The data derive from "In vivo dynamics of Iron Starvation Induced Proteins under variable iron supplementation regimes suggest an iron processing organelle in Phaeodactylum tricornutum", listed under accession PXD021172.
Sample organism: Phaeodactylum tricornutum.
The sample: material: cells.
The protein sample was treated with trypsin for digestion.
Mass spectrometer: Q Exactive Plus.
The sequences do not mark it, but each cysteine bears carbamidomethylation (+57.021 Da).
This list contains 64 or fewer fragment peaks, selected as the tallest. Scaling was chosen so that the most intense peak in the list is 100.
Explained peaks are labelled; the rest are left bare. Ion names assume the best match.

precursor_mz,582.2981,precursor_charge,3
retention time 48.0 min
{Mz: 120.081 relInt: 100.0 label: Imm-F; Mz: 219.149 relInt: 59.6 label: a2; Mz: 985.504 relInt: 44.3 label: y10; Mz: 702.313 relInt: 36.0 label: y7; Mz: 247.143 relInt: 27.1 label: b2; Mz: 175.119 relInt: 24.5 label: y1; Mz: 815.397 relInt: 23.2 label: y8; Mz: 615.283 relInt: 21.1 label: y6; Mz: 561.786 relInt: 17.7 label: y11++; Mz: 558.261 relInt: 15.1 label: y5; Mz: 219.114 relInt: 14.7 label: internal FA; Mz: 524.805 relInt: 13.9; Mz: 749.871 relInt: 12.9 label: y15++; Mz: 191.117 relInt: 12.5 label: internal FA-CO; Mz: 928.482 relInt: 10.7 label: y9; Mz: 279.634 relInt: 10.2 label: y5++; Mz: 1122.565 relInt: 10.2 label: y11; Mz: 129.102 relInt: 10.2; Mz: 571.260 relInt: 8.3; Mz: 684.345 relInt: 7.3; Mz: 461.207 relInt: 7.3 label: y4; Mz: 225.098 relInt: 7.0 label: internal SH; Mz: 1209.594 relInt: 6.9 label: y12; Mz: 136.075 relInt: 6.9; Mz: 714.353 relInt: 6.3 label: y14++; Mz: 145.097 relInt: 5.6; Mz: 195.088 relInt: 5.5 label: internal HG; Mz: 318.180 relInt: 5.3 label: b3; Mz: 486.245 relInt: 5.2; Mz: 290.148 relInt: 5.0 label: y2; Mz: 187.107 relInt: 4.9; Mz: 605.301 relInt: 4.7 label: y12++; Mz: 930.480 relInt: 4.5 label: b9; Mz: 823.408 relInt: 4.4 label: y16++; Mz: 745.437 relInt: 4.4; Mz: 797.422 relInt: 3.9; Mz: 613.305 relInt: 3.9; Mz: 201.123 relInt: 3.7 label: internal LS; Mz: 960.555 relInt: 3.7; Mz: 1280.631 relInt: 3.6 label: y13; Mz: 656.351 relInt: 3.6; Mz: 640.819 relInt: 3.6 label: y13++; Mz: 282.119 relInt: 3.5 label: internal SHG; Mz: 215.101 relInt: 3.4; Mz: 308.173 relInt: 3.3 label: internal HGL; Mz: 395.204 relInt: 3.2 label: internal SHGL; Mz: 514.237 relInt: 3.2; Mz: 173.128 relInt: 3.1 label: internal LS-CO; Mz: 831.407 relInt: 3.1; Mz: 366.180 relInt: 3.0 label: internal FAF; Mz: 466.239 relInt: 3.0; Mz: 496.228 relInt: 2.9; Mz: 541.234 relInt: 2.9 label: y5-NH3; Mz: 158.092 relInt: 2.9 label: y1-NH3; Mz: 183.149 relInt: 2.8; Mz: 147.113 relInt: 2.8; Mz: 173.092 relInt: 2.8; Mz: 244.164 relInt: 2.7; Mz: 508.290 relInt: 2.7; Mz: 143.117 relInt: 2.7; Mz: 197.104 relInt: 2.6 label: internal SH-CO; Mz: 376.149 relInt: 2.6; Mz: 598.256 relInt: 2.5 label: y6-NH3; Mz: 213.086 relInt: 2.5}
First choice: VFAFASHGLLSGPGNDR, probability 0.99
Modified residues: none
Chemical formula: C78H117N23O23
Precursor mass error: +1.8 ppm
Backbone bonds with an ion: 15 of 16
Protein match: ribose-phosphate diphosphokinase (PTTT1_LOCUS5189, A0A8J9X026)
Position in protein: 149-165
Neutral mass: 1743.872 Da
Stretches of unproven order: G14-N15